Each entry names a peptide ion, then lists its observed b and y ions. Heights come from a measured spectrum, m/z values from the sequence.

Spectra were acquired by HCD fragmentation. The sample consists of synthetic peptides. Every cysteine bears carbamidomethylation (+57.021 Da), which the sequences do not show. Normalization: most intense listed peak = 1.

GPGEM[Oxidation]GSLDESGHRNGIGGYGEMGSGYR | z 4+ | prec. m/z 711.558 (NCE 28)
155.081	0.22 <b2>;
175.119	0.13 <y1>;
212.103	0.12 <b3>;
335.652	0.06 <y6²⁺>;
341.146	0.10 <b4>;
395.204	0.13 <y3>;
482.236	0.20 <y4>;
488.181	0.05 <b5>;
510.216	0.03 <y9²⁺>;
533.227	0.04 <b16³⁺>;
539.257	1.00 <y5>;
589.929	0.06 <b18³⁺>;
589.938	0.06 <y17³⁺>;
608.936	0.09 <b19³⁺>;
661.962	0.04 <y19³⁺>;
663.290	0.13 <b20³⁺>;
670.298	0.64 <y6>;
682.297	0.07 <b21³⁺>;
725.312	0.21 <b22³⁺>;
768.992	0.03 <b23³⁺>;
770.826	0.03 <b15²⁺>;
787.362	0.06 <y15²⁺>;
799.337	0.23 <b16²⁺>;
799.340	0.23 <y7>;
835.029	0.03 <y24³⁺>;
855.879	0.11 <b17²⁺>;
855.892	0.11 <y16²⁺>;
856.362	0.49 <y8>;
884.389	0.14 <b18²⁺>;
884.403	0.14 <y17²⁺>;
897.050	0.05 <y26³⁺>;
912.900	0.15 <b19²⁺>;
927.919	0.08 <y18²⁺>;
929.401	0.07 <y27³⁺>;
992.440	0.09 <y19²⁺>;
994.432	0.07 <b20²⁺>;
1022.943	0.06 <b21²⁺>;
1049.953	0.06 <y20²⁺>;
1087.464	0.12 <b22²⁺>;
1106.495	0.04 <y21²⁺>;
1133.442	0.11 <b12>;
1133.468	0.11 <y11>

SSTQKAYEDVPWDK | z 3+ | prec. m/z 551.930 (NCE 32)
147.113	0.17 <y1>;
175.071	0.19 <b2>;
262.140	0.20 <y2>;
273.140	0.18 <y4²⁺>;
322.674	0.01 <y5²⁺>;
404.178	0.02 <b4>;
444.709	0.02 <y7²⁺>;
448.211	0.13 <b8²⁺>;
448.219	0.13 <y3>;
526.240	0.01 <y8²⁺>;
532.273	0.03 <b5>;
545.272	1.00 <y4>;
603.310	0.14 <b6>;
625.806	0.07 <y10²⁺>;
644.340	0.15 <y5>;
689.836	0.02 <y11²⁺>;
740.359	0.08 <y12²⁺>;
754.339	0.01 <b13²⁺>;
759.367	0.13 <y6>;
766.373	0.05 <b7>;
783.875	0.02 <y13²⁺>;
888.410	0.09 <y7>;
895.416	0.02 <b8>;
1010.443	0.13 <b9>;
1051.473	0.07 <y8>;
1122.510	0.08 <y9>;
1250.605	0.03 <y10>

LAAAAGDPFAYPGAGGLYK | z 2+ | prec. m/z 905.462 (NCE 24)
147.113	0.03 <y1>;
185.128	0.16 <b2>;
256.166	0.43 <b3>;
310.176	0.07 <y2>;
327.203	0.47 <b4>;
398.240	0.32 <b5>;
423.260	0.01 <y3>;
455.261	0.09 <b6>;
463.243	0.01 <y9²⁺>;
480.282	0.02 <y4>;
537.303	0.10 <y5>;
570.288	0.64 <b7>;
572.295	0.02 <y11²⁺>;
608.340	0.03 <y6>;
620.822	0.15 <y12²⁺>;
665.362	0.04 <y7>;
667.341	0.01 <b8>;
706.846	0.01 <y14²⁺>;
742.364	0.03 <y15²⁺>;
762.414	1.00 <y8>;
777.883	0.07 <y16²⁺>;
813.402	0.06 <y17²⁺>;
814.409	0.10 <b9>;
848.920	0.01 <y18²⁺>;
885.446	0.11 <b10>;
925.478	0.29 <y9>;
996.515	0.13 <y10>;
1048.510	0.13 <b11>;
1143.583	0.05 <y11>;
1240.636	0.94 <y12>;
1273.621	0.01 <b14>;
1355.663	0.12 <y13>;
1412.684	0.30 <y14>;
1483.722	0.14 <y15>;
1554.759	0.03 <y16>;
1625.796	0.01 <y17>

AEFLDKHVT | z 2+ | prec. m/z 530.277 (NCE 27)
110.071	0.02 <immonium H>;
120.066	0.05 <y1>;
201.087	0.76 <b2>;
219.134	0.19 <y2>;
300.161	0.01 <y5²⁺>;
348.155	0.29 <b3>;
356.193	0.17 <y3>;
356.703	0.08 <y6²⁺>;
421.214	0.61 <b7²⁺>;
430.237	1.00 <y7²⁺>;
461.239	0.04 <b4>;
470.748	0.56 <b8²⁺>;
484.288	0.16 <y4>;
494.759	0.19 <y8²⁺>;
576.266	0.05 <b5>;
599.315	0.24 <y5>;
704.361	0.03 <b6>;
712.399	0.23 <y6>;
841.420	0.18 <b7>;
859.467	0.31 <y7>;
940.489	0.02 <b8>;
988.510	0.01 <y8>

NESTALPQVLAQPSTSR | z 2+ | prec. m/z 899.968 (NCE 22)
175.119	0.03 <y1>;
244.093	0.08 <b2>;
331.125	0.02 <b3>;
503.210	0.12 <b5>;
547.283	0.32 <y5>;
592.325	0.10 <y11²⁺>;
616.294	0.32 <b6>;
648.867	0.04 <y12²⁺>;
675.342	0.10 <y6>;
746.379	0.12 <y7>;
778.426	0.02 <y15²⁺>;
859.463	0.13 <y8>;
940.473	0.05 <b9>;
958.532	0.07 <y9>;
1053.557	0.03 <b10>;
1124.595	0.03 <b11>;
1183.643	1.00 <y11>;
1252.653	0.10 <b12>;
1296.727	0.10 <y12>;
1367.764	0.04 <y13>

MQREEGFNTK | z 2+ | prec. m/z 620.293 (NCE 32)
147.113	0.48 <y1>;
248.160	0.62 <y2>;
260.106	0.12 <b2>;
362.203	0.22 <y3>;
416.207	0.11 <b3>;
439.695	0.02 <b7²⁺>;
490.743	0.02 <y8²⁺>;
496.716	0.14 <b8²⁺>;
509.272	0.01 <y4>;
545.250	0.12 <b4>;
547.240	0.10 <b9²⁺>;
554.773	0.06 <y9²⁺>;
566.293	0.16 <y5>;
674.293	0.31 <b5>;
695.336	0.06 <y6>;
731.314	0.30 <b6>;
824.378	0.11 <y7>;
878.383	0.78 <b7>;
980.480	0.09 <y8>;
992.425	1.00 <b8>;
1093.473	0.27 <b9>;
1108.538	0.02 <y9>

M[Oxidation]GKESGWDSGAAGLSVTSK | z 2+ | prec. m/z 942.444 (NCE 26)
234.145	0.48 <y2>;
333.159	0.40 <b3>;
335.193	0.66 <y3>;
434.261	0.31 <y4>;
462.202	0.81 <b4>;
521.293	0.57 <y5>;
549.234	0.34 <b5>;
792.334	0.32 <b7>;
840.415	1.00 <y17²⁺>;
890.494	0.38 <y10>;
907.361	0.66 <b8>;
977.526	0.87 <y11>;
1335.654	0.39 <y14>;
1363.595	0.40 <b14>;
1422.686	0.98 <y15>;
1551.729	0.73 <y16>

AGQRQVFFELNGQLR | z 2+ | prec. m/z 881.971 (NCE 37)
129.066	0.05 <b2>;
175.119	1.00 <y1>;
257.124	0.14 <b3>;
288.203	0.08 <y2>;
394.214	0.04 <b7²⁺>;
413.226	0.58 <b4>;
473.283	0.16 <y4>;
541.284	0.17 <b5>;
587.326	0.25 <y5>;
640.353	0.22 <b6>;
700.410	0.40 <y6>;
753.912	0.07 <y12²⁺>;
787.421	0.26 <b7>;
829.453	0.36 <y7>;
934.489	0.30 <b8>;
976.521	0.56 <y8>;
1063.532	0.57 <b9>;
1123.589	0.69 <y9>;
1176.616	0.06 <b10>;
1222.658	0.37 <y10>;
1290.659	0.14 <b11>;
1350.716	0.32 <y11>

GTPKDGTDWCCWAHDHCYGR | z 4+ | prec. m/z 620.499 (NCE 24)
159.076	0.23 <b2>;
346.650	0.04 <y5²⁺>;
386.677	0.04 <b8²⁺>;
395.204	0.03 <y3>;
401.170	0.55 <y9³⁺>;
404.164	0.02 <y6²⁺>;
454.514	0.05 <y10³⁺>;
472.693	0.07 <y7²⁺>;
499.251	0.02 <b5>;
507.857	0.14 <y11³⁺>;
508.212	0.21 <y8²⁺>;
555.234	0.05 <y4>;
559.732	0.02 <b10²⁺>;
569.884	0.17 <y12³⁺>;
601.251	0.23 <y9²⁺>;
608.226	0.03 <y13³⁺>;
681.267	0.67 <y10²⁺>;
692.293	0.03 <y5>;
699.258	0.05 <y16³⁺>;
741.956	0.06 <y17³⁺>;
761.282	0.48 <y11²⁺>;
768.306	0.04 <b13²⁺>;
768.960	0.04 <b19³⁺>;
772.347	0.21 <b8>;
774.307	1.00 <y18³⁺>;
807.320	0.03 <y6>;
854.322	0.14 <y12²⁺>;
911.835	0.03 <y13²⁺>;
958.427	0.05 <b9>

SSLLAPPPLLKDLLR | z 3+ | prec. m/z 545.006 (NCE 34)
175.071	0.01 <b2>;
175.119	0.05 <y1>;
288.155	0.05 <b3>;
288.203	0.01 <y2>;
322.708	0.02 <y5²⁺>;
379.250	0.02 <y6²⁺>;
401.239	0.03 <b4>;
401.287	0.07 <y3>;
435.792	0.01 <y7²⁺>;
472.277	0.01 <b5>;
484.319	0.13 <y8²⁺>;
516.314	0.09 <y4>;
532.845	1.00 <y9²⁺>;
559.353	0.01 <b11²⁺>;
569.329	0.11 <b6>;
644.409	0.12 <y5>;
666.382	0.02 <b7>;
757.493	0.10 <y6>;
870.577	0.05 <y7>;
876.519	0.01 <b9>;
967.630	0.20 <y8>;
1064.683	0.30 <y9>